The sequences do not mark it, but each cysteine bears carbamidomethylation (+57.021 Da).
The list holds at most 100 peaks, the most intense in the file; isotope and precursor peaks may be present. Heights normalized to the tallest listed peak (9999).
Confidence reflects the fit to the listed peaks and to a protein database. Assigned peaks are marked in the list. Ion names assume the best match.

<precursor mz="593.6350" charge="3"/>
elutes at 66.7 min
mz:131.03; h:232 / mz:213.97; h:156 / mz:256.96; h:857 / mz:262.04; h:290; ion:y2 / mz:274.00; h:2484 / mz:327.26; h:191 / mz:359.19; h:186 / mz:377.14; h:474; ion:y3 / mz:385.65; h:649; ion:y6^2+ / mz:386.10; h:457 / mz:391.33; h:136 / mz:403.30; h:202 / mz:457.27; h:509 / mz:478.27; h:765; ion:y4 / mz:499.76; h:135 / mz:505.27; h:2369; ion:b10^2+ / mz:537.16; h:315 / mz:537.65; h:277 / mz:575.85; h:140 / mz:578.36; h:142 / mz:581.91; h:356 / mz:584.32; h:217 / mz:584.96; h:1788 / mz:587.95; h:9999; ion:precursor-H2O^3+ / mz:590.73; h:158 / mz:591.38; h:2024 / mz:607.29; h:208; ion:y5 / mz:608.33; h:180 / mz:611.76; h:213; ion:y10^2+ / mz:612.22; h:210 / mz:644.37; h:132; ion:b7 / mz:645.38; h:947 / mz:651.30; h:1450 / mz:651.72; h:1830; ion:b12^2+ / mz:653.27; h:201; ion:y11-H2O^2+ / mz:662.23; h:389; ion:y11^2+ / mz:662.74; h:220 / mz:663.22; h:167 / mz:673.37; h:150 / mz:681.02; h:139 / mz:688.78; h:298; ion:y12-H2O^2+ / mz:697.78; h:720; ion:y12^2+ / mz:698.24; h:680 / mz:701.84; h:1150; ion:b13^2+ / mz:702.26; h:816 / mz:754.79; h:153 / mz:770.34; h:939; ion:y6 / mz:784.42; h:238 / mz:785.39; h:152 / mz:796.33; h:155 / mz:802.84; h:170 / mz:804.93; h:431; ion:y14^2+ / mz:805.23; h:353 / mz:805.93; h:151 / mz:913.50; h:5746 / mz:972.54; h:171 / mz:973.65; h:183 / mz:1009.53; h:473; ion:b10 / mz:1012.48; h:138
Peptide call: GITIATSHVEYETDSR (secure, 99%)
Mods: none; Formula: C75H119N21O29; Calculated mass: 1777.8483 Da; Error: +19.6 ppm; Bond coverage: 10 of 15; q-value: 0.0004; From protein: Translation elongation factor Tu (dsmv_3628, S7T7B1); Position in protein: 60-75; Species: Desulfococcus multivorans

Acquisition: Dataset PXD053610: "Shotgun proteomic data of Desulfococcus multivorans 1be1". Organism of origin: Desulfococcus multivorans DSM 2059. Cell pellets lysed in urea/thiourea buffer, reduced (DTT), alkylated (iodoacetamide), trypsin in-solution digest; nanoLC trap-column with 25 cm C18, 240-min gradient; captive spray ESI, amaZon speed ETD ion trap, positive mode, top-20 MS/MS. Experimental condition: strain: 1be1 (DSM 2059); material: cells; extract: whole-cell lysate, tryptic digest (soluble proteins, shotgun). Protein cleavage by trypsin. Tandem mass spectra were obtained on Bruker Daltonics amaZon series. Fragment masses are of low resolution, good to about 0.5 m/z.